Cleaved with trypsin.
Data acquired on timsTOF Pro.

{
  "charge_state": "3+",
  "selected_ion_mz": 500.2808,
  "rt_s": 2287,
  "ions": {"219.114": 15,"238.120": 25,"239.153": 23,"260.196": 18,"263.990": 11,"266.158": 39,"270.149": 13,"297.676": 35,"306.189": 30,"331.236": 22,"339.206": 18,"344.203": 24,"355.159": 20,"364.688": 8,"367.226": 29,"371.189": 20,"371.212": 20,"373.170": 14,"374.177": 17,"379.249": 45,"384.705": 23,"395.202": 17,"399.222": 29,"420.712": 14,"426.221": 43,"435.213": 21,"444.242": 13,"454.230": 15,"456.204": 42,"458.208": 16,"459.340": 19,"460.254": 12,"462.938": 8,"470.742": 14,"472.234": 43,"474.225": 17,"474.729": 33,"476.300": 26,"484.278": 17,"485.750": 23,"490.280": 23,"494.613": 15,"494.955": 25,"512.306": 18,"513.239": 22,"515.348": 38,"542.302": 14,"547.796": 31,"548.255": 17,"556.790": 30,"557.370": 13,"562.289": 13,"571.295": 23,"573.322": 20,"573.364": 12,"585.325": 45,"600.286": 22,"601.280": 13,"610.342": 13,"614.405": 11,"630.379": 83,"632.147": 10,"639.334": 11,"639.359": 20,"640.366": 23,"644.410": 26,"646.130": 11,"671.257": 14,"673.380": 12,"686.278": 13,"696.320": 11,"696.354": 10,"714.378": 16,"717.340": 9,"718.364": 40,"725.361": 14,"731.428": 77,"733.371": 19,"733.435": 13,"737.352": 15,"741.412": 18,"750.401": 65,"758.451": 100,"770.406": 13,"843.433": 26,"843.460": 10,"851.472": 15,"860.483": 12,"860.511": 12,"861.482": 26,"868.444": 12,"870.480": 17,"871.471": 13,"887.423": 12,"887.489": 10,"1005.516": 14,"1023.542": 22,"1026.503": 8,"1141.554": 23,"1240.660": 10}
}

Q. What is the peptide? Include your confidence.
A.
1. HKLPYETDGVVIK (prob. 0.99)

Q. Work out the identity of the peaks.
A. 260.196: y2; 515.348: y5; 630.379: y6; 731.428: y7; 860.483: y8; 1023.542: y9; 266.158: b2; 379.249: b3; 476.300: b4; 639.359: b5; 384.705: b6 2+; 843.433: y8-NH3; 1005.516: y9-H2O; 750.401: b6-H2O; 426.221: b7-H2O 2+; 494.613: precursor-NH3 3+; 371.189: int. DGVV; 373.170: int. TDGV

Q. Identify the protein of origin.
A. DNA ligase (ligA, A5FE87), residues 273 to 285.

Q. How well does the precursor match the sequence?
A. Taking 500.2803 as the calculated m/z, the error equals +1.0 ppm.

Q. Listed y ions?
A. y2, y5, y6, y7, y8 and y9.

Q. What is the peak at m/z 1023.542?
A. The annotation at m/z 1023.542 is y9, which stands for the last 9 residues (YETDGVVIK), charge 1+.